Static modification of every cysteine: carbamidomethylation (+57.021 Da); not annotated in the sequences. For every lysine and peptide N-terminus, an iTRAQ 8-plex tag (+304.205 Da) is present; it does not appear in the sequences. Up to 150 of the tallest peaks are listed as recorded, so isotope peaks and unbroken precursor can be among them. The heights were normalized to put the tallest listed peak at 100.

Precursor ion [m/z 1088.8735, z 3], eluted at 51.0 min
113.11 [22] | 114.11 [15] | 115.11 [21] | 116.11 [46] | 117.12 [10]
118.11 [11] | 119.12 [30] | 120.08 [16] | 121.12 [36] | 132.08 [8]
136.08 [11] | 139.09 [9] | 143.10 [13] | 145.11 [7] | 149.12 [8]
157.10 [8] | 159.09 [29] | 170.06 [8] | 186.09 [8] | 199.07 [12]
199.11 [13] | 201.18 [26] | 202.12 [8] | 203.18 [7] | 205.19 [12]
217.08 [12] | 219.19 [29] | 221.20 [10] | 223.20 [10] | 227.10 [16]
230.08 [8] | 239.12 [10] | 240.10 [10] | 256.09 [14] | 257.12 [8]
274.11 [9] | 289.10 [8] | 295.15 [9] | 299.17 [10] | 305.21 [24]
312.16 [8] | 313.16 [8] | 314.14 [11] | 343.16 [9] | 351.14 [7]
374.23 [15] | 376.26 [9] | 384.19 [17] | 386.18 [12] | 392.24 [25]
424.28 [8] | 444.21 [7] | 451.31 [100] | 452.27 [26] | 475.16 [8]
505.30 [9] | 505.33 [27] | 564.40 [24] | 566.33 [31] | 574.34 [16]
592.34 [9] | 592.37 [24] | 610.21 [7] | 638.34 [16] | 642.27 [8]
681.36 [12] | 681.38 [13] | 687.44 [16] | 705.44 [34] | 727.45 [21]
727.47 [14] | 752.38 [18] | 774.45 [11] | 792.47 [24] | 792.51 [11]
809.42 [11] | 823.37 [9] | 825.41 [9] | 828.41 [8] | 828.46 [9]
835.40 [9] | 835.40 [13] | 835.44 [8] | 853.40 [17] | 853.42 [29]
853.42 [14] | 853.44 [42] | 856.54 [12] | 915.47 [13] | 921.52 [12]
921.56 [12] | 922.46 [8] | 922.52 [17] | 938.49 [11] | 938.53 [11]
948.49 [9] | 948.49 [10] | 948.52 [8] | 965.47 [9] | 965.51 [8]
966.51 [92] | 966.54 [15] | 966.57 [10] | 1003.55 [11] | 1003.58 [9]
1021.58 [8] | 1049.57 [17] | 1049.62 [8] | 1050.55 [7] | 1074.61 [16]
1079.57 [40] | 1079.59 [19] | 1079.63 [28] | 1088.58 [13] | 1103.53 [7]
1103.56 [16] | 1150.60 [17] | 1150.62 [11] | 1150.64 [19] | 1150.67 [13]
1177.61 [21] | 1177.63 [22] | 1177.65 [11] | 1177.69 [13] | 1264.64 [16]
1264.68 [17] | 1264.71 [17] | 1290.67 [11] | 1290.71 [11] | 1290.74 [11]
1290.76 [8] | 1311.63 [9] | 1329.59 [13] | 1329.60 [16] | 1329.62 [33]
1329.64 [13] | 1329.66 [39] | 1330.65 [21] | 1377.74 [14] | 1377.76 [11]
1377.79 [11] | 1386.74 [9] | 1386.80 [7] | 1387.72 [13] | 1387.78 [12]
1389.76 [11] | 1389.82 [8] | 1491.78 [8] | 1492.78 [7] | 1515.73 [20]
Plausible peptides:
#1 FGENTIIANIDTGVWPESTSFDDK (very strong, 99%)
Modified residues: only the fixed ones
Molecular formula: C132[13C]14H222N34[15N]2O48
Calculated monoisotopic mass: 3263.6448 Da
Precursor error: -14.1 ppm
Matched intensity: 34%
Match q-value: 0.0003
Source protein: Subtilisin-like protease (Ahy_B04g073487, A0A444ZQI7)
Position in protein: 140-163
Species: Arachis hypogaea
Neutral mass: 3263.599 Da
Residues the ladder does not order: G2-E3, D11-V14, P16-E17, S18-T19
Ions assigned:
- 113.11: reporter
- 114.11: reporter
- 115.11: reporter
- 116.11: reporter
- 117.12: reporter
- 118.11: reporter
- 119.12: reporter
- 121.12: reporter
- 159.09: immonium W
- 305.21: whole tag
- 314.14: internal PES
- 343.16: internal NID
- 424.28: a1
- 451.31: y1
- 452.27: b1
- 566.33: y2
- 638.34: b3
- 681.38: y3
- 752.38: b4
- 828.46: y4
- 835.44: b5-H2O
- 853.44: b5
- 915.47: y5
- 948.49: b6-H2O
- 966.51: b6
- 1079.59: b7
- 1103.56: y7
- 1150.64: b8
- 1264.68: b9
- 1311.63: y9-H2O
- 1329.64: y9
- 1330.65: y9 isotope
- 1377.76: b10
- 1515.73: y10

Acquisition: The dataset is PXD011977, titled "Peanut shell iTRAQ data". The sample originates from Arachis hypogaea. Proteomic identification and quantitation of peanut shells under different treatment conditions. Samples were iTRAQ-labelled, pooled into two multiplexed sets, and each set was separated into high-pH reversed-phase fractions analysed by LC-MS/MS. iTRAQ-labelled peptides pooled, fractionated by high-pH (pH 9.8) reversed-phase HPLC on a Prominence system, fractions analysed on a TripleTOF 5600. Conditions of this sample: run type: fraction series; material: shell; extract: high-pH reversed-phase peptide fraction; itraq channels: mixed treatment conditions. Digestion of the proteins employed trypsin. The spectra were recorded on TripleTOF 5600.